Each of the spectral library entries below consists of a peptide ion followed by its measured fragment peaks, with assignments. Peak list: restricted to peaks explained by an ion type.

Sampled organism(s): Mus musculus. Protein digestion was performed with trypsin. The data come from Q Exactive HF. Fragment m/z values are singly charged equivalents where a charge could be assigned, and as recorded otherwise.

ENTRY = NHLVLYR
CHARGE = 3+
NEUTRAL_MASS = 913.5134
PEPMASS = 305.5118
| Mass | rel. int. | annotation |
| --- | --- | --- |
| 158.093 | 7 | y_1-NH3+ |
| 175.119 | 31 | y_1+ |
| 224.114 | 2 | a_2+ |
| 226.137 | 2 | y_3++ |
| 235.083 | 15 | b_2-NH3+ |
| 252.109 | 68 | b_2+ |
| 320.171 | 3 | y_2-H2O+ |
| 321.156 | 15 | y_2-NH3+ |
| 338.182 | 100 | y_2+ |
| 347.183 | 10 | b_3-H2O+ |
| 348.167 | 13 | b_3-NH3+ |
| 365.193 | 84 | b_3+ |
| 434.241 | 2 | y_3-NH3+ |
| 436.268 | 3 | a_4+ |
| 447.235 | 4 | b_4-NH3+ |
| 451.267 | 50 | y_3+ |
| 464.262 | 22 | b_4+ |
| 550.337 | 2 | y_4+ |
Confidence: confident

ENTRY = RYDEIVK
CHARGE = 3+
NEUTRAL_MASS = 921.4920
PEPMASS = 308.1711
| Mass | rel. int. | annotation |
| --- | --- | --- |
| 147.113 | 58 | y_1+ |
| 228.171 | 8 | y_2-H2O+ |
| 246.181 | 53 | y_2+ |
| 292.177 | 18 | a_2+ |
| 320.172 | 39 | b_2+ |
| 359.265 | 11 | y_3+ |
| 418.172 | 5 | b_3-NH3+ |
| 435.199 | 100 | b_3+ |
| 536.247 | 20 | a_4+ |
| 564.241 | 48 | b_4+ |
Confidence: confident